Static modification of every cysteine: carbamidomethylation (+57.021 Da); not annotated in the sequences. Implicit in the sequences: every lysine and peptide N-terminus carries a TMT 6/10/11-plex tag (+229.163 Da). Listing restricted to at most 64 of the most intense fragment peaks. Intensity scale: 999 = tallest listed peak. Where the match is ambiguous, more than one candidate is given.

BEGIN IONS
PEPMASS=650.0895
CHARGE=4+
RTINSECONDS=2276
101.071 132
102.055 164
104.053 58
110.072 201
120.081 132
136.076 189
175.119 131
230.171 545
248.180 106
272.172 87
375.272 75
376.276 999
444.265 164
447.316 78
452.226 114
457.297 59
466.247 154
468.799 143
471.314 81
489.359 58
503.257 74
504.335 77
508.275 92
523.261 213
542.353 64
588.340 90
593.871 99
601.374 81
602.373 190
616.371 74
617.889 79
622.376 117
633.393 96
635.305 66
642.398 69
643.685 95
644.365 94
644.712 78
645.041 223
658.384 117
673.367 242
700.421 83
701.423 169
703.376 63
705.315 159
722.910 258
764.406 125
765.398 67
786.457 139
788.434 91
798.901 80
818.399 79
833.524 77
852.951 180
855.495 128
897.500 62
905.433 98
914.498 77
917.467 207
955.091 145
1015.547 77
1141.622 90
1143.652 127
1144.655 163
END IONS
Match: LQATGEKEEMEELQAYNR
Probability: 0.99
Modified residues: only the fixed ones
Chemical formula: C105[13C]8H183N27[15N]2O38S
Precursor error: +3.1 ppm
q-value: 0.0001
Protein: Adenylate cyclase type 6 (Adcy6, Q03343)
Protein positions: 926-943
Observed mass: 2596.329 Da
Ion assignments: Imm-Q at 101.071; Imm-E at 102.055; Imm-M at 104.053; Imm-Y at 136.076; y1 at 175.119; intact tag at 230.171; y3 at 452.226; b2 at 471.314; y4 at 523.261; b3 at 542.353; b7²⁺ at 593.871; b8²⁺ at 658.384; b5 at 700.421; b9²⁺ at 722.910; y6 at 764.406; b10²⁺ at 788.434; b11²⁺ at 852.951; b12²⁺ at 917.467

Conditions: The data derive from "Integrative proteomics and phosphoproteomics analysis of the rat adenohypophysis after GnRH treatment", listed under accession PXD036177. This sample is of Rattus norvegicus origin. The study asks how gonadotropin-releasing hormone (GnRH) stimulation changes protein abundance and protein phosphorylation in the rat adenohypophysis, in relation to FSH synthesis and secretion. Male rats received a GnRH analog (gonadorelin) or served as negative controls, three pooled replicates per group. Samples were TMT-labelled, combined, fractionated by high-pH HPLC and analysed for the proteome and an IMAC-enriched phosphoproteome. Conditions of this sample: material: adenohypophysis; multiplexed conditions: negative control and GnRH (gonadorelin) treated. The digesting enzyme was trypsin. The instrument in this experiment was Q Exactive HF; ions were fragmented by HCD.